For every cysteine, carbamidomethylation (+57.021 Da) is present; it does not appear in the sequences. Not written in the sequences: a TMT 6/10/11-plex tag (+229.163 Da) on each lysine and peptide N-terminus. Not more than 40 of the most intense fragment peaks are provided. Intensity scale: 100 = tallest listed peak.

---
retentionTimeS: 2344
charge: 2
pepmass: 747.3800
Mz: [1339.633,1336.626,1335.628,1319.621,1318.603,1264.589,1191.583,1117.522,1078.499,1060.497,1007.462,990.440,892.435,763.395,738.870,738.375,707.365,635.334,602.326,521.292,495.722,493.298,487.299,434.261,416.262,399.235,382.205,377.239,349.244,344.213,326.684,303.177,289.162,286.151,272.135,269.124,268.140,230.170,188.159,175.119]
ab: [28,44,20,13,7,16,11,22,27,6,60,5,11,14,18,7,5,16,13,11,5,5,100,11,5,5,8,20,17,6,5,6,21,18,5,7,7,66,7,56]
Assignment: FGSNQEDALQR
Confidence: 99%
Mods: only the fixed ones; Elemental formula: C60[13C]4H101N18[15N]O22; Error: -1.2 ppm; Matched intensity: 72%; Bonds covered: 10 of 10; Protein's organism: Mus musculus; Observed mass: 1492.745 Da; Order not fixed by the main ion series: none
Peak labels: y4 at 487.30, intact tag at 230.17, b7 at 1007.46, y1 at 175.12, b8 at 1078.50, y10 at 1117.52, b1 at 377.24, p-NH3^2+ at 738.87, y2-NH3 at 286.15, a1 at 349.24, b4 at 635.33, b5 at 763.40, y5 at 602.33, b2 at 434.26, b6 at 892.44, b9 at 1191.58, b3 at 521.29, p-H2O^2+ at 738.38, y2 at 303.18, y9 at 1060.50, b7-NH3 at 990.44, y3 at 416.26, a3 at 493.30, y3-NH3 at 399.24

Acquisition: The study covers Homo sapiens and Mus musculus. Sample conditions: method: TMT isobaric labelling, high pH reversed-phase fractionation, nanoLC-MS/MS DDA; fraction: fraction 7. The digest was prepared with trypsin. Precursor fragmentation: HCD.